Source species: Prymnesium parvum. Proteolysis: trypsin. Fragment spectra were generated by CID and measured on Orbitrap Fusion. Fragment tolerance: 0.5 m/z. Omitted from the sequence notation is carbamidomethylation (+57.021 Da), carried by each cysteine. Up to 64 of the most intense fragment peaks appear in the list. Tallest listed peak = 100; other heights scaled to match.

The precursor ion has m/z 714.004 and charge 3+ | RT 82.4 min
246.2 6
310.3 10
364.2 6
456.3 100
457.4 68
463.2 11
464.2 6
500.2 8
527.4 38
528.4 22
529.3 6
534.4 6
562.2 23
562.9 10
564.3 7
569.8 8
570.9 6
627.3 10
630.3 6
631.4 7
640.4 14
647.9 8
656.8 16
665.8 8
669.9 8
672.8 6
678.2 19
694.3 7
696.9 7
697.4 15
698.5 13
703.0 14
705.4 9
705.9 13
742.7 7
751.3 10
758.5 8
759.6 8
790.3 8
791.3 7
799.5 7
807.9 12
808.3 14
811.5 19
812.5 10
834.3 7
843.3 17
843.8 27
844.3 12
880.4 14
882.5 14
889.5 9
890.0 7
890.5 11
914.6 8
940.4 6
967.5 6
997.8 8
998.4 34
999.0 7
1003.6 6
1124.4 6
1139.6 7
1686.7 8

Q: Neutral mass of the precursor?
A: Computed: 2138.990 Da. Method: (m/z − 1.00728) × 3.

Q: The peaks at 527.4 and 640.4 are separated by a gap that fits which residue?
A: The step is 113.0; leucine or isoleucine (L/I) has residue mass 113.1 and matches it.

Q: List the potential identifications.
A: TM(+15.99)DVVSCASCTTNGLAPLVK
How sure: very high, 99%
Other contenders: n/a

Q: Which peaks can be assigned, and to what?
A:
246.2  y2
364.2  b3
456.3  y4
463.2  b4
527.4  y5
562.2  b5
564.3  b10^2
640.4  y6
697.4  y7
751.3  b14^2
790.3  y15^2
811.5  y8
812.5  y8+i
843.3  b16^2
880.4  b8
882.5  b17-18^2
967.5  b9
997.8  b19^2

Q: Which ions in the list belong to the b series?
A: b3, b4, b5, b8, b9, b10, b14, b16 and b19.